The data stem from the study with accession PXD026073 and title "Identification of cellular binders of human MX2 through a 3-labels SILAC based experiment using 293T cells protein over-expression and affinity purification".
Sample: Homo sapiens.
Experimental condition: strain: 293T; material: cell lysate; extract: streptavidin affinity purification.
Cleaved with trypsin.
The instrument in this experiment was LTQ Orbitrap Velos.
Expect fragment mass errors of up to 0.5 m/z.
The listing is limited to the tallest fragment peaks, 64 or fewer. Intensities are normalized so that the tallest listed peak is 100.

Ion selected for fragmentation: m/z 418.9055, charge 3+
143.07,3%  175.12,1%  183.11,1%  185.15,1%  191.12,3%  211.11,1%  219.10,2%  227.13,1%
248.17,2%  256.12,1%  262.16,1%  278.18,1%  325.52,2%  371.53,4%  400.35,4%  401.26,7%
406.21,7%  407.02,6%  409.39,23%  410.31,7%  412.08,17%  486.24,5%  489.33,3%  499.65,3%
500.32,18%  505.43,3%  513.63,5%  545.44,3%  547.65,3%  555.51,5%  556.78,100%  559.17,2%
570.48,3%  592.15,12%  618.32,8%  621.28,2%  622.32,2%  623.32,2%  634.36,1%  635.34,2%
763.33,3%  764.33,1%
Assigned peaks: 556.78 -> y9²⁺, 500.32 -> y8²⁺, 412.08 -> y3, 592.15 -> y10²⁺, 143.07 -> b2
First choice: AALSEEELEK(+4)K(+4)
Reliability: low
Measured neutral mass: 1253.695 Da